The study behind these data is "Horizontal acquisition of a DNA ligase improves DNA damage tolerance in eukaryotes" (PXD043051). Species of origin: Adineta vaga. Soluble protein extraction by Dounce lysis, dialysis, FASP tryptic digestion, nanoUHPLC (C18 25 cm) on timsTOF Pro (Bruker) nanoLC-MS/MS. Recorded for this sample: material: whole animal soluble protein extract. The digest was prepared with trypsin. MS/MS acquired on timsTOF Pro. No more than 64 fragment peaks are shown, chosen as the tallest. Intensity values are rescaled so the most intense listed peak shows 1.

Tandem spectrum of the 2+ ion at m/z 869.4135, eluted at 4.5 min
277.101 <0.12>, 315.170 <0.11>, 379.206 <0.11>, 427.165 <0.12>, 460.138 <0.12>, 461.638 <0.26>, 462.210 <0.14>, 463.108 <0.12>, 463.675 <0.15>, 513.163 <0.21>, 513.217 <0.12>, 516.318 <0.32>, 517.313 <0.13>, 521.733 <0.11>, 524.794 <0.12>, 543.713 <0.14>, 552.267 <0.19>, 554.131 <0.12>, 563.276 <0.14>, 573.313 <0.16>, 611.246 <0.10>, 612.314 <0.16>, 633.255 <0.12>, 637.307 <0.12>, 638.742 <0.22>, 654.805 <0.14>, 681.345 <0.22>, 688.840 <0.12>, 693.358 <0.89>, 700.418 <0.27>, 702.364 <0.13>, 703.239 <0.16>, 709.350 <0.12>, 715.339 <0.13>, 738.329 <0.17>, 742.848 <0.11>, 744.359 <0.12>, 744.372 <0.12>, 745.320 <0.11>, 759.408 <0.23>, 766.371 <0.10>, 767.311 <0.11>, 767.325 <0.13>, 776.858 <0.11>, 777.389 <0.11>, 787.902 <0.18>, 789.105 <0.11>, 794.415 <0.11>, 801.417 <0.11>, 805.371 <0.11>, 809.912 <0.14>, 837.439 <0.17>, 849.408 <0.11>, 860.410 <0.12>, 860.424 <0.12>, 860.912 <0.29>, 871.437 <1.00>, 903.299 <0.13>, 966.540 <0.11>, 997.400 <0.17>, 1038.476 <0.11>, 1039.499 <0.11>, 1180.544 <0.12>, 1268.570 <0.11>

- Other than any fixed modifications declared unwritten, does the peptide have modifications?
  No.

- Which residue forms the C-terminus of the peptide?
  Residue: lysine (K).

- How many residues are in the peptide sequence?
  Length: 19 residues.

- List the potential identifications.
  KGEGVSAATAQGESSSGSK [firm, 99%]

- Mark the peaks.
  552.267 y6, 738.329 y8, 1038.476 y11, 1180.544 y13, 776.858 y17²⁺, 805.371 y18²⁺, 315.170 b3, 801.417 b9, 637.307 b14²⁺, 1039.499 b12-H2O, 715.339 b16-H2O²⁺, 860.410 parent-H2O²⁺, 860.912 parent-NH3²⁺

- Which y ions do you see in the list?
  y6, y8, y11, y13, y17 and y18.